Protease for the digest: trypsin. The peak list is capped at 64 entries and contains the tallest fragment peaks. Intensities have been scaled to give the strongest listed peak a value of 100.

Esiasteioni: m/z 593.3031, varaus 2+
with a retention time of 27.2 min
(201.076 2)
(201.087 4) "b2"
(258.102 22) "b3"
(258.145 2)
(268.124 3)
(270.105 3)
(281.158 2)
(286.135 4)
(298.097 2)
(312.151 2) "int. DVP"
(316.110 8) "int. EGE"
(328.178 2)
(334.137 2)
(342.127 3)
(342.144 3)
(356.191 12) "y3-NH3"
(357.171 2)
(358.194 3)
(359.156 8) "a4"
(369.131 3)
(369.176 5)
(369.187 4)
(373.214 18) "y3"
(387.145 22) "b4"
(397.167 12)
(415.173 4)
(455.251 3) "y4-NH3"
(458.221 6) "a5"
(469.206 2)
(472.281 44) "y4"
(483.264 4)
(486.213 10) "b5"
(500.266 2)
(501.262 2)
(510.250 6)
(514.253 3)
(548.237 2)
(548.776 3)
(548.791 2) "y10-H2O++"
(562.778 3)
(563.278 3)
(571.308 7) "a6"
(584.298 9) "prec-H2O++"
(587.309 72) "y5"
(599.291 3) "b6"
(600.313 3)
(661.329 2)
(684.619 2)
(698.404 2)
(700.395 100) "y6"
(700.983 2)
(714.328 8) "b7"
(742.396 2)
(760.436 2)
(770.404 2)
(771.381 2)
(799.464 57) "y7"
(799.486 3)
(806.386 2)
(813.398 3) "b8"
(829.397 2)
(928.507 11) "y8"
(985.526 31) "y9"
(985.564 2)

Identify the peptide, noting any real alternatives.
* AEGEVLDVPTR (0.99)

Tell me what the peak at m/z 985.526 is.
The signal at m/z 985.526 corresponds to y9, namely the last 9 residues (GEVLDVPTR), charge 1+.

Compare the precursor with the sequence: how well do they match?
The calculated m/z comes out at 593.3091, for an error of -10.2 ppm.